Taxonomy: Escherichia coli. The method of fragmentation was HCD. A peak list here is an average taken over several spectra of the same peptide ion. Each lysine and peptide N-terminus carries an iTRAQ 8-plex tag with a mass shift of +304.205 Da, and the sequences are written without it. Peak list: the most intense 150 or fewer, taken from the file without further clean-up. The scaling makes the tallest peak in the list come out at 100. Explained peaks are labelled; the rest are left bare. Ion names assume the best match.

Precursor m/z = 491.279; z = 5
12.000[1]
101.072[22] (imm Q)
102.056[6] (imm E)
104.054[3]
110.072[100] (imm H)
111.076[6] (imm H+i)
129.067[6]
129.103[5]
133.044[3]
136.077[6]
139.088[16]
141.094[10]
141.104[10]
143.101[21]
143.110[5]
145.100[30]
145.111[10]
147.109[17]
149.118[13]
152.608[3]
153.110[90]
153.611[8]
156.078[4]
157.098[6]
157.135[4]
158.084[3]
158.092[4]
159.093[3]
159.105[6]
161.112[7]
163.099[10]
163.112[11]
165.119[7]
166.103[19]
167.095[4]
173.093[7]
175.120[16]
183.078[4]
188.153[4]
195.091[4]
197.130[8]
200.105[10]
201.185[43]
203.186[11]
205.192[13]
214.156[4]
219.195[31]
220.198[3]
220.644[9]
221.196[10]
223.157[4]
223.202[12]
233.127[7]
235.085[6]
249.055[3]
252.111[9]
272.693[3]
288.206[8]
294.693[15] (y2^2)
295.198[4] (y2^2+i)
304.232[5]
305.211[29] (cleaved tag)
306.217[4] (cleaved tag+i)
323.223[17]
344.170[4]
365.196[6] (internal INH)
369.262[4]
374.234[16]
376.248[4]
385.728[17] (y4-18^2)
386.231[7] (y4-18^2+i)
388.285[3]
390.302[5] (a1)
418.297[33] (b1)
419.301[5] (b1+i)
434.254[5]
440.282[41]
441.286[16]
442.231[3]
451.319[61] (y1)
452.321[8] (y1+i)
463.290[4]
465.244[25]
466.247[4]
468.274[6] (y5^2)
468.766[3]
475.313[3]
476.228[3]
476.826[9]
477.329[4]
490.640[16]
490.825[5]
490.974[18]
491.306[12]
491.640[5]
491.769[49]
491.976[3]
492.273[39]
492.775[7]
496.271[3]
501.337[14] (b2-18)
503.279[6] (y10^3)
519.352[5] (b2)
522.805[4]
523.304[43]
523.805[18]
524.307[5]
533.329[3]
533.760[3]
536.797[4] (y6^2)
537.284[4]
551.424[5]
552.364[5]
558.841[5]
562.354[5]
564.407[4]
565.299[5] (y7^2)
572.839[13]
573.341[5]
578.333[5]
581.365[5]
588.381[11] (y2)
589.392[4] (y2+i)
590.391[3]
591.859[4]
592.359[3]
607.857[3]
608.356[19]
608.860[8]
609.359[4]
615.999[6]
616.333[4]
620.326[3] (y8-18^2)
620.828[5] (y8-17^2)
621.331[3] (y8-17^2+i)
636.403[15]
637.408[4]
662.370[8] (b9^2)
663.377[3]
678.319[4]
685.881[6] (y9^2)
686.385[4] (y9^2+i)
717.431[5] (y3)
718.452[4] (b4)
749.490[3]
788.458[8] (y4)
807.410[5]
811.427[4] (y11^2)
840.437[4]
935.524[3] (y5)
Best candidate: LTAQINHLQGHFAEHK (prob. 99%)
Modified residues: only the fixed ones | Formula: C96[13C]14H174N32[15N]2O29 | Calculated mass: 2451.3596 Da | Matched intensity: 28% | Bonds covered: 13 of 15 | Protein match: Small ribosomal subunit protein uS15 (rpsO, P0ADZ4) | Species: Escherichia coli | Residues whose order the peaks leave open: A3-Q4, L8-Q9